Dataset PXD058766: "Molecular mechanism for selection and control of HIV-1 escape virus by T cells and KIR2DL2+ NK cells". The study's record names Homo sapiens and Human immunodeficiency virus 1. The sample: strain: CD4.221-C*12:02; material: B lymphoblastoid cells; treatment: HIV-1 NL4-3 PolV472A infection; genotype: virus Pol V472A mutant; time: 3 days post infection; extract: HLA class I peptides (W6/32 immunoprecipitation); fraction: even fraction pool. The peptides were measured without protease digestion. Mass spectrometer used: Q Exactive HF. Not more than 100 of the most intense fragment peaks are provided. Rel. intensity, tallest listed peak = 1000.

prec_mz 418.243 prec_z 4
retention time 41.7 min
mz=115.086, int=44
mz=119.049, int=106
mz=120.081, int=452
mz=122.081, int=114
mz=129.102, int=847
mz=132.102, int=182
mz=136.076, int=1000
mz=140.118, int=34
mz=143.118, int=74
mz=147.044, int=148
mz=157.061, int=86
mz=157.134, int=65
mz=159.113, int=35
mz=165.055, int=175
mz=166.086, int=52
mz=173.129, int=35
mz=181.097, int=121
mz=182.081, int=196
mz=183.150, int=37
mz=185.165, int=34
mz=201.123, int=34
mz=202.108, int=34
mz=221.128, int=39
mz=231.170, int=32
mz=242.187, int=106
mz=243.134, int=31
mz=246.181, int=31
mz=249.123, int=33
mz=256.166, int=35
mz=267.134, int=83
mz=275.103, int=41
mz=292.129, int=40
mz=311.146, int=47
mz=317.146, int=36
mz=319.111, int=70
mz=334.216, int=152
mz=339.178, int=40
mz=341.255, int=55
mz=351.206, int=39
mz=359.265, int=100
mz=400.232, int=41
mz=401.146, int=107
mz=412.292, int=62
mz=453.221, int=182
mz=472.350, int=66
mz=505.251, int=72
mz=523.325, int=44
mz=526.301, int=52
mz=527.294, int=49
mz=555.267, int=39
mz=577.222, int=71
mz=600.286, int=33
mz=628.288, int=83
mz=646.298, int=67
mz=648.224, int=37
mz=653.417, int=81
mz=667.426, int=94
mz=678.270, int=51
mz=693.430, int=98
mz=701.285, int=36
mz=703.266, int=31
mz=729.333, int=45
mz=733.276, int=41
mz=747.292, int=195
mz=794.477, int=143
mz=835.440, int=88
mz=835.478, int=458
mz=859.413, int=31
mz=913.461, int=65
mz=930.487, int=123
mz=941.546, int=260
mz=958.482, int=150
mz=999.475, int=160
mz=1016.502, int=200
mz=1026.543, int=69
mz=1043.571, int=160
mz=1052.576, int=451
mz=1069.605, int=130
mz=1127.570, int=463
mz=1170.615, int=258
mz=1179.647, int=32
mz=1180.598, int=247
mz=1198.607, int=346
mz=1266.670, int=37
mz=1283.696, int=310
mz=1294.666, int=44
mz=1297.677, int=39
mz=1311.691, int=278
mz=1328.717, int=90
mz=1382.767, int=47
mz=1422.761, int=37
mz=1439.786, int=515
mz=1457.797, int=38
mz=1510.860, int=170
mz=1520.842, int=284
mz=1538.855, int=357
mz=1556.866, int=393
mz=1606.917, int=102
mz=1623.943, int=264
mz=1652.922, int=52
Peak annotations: 132.102: y1 +I | 231.170: y2 +V | 359.265: y3 +K | 472.350: y4 +I | 339.178: b3 +(-17.03)-QAR | 453.221: b4 +N | 600.286: b5 +F | 729.333: b6 +E | 999.475: b8 +RN | 1127.570: b9 +K | 1198.607: b10 +A | 1311.691: b11 +I | 1439.786: b12 +K | 1538.855: b13 +V | 341.255: y3-H2O | 1180.598: b10-H2O | 1294.666: b11-NH3 | 1422.761: b12-NH3 | 1520.842: b13-H2O | 1170.615: a10 | 1283.696: a11 | 1510.860: a13 | 835.478: parent(2+) | 412.292: int AIKV | 120.081: F immonium
Proposed sequence: (-17.03)-QARNFERNKAIKVI
P(correct): 99%
Intensity explained: 38%; Cleavages seen: 10 of 13; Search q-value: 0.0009; Protein: C-C chemokine receptor type 7 (CCR7, P32248); Residues: 252-265; Measured neutral mass: 1668.943 Da; Order taken from the database: Q1-R3, R7-N8